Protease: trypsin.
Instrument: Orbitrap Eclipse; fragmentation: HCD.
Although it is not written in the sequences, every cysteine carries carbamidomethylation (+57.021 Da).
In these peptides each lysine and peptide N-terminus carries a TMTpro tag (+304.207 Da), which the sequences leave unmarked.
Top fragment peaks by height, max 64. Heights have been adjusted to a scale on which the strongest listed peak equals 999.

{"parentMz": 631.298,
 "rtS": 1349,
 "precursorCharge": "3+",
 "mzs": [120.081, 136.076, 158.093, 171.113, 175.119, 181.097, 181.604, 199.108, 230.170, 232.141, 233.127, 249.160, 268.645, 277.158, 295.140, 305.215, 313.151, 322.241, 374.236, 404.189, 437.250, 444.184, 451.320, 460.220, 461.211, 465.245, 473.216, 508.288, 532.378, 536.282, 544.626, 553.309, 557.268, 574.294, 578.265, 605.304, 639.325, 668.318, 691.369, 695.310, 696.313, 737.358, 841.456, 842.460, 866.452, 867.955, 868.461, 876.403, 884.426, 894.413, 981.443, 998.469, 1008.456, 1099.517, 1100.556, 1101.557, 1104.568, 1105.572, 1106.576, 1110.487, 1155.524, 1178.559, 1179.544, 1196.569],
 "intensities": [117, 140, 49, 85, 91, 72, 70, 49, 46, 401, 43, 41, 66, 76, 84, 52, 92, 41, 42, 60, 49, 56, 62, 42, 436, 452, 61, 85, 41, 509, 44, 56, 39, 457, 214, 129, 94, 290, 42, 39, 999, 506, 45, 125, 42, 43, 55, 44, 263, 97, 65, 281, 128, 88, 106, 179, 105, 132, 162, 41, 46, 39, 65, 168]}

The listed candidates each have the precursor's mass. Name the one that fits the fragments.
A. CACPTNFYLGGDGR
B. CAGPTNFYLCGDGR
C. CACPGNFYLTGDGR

Candidate A: CACPTNFYLGGDGR.

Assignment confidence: almost certain, 99%
Peak assignments:
175.119  y1
232.141  y2
404.189  y4
461.211  y5
574.294  y6
737.358  y7
884.426  y8
998.469  y9
1099.517  y10
1196.569  y11
465.245  b1
536.282  b2
696.313  b3
894.413  b5
1008.456  b6
1155.524  b7
158.093  y1-NH3
444.184  y5-NH3
557.268  y6-NH3
981.443  y9-NH3
1178.559  y11-H2O
1179.544  y11-NH3
876.403  b5-H2O
437.250  a1
508.288  a2
668.318  a3
171.113  internal LG
181.097  internal PT-H2O
199.108  internal PT
295.140  internal PTN-H2O
313.151  internal PTN
460.220  internal PTNF
120.081  imm(F)
136.076  imm(Y)
305.215  cleaved tag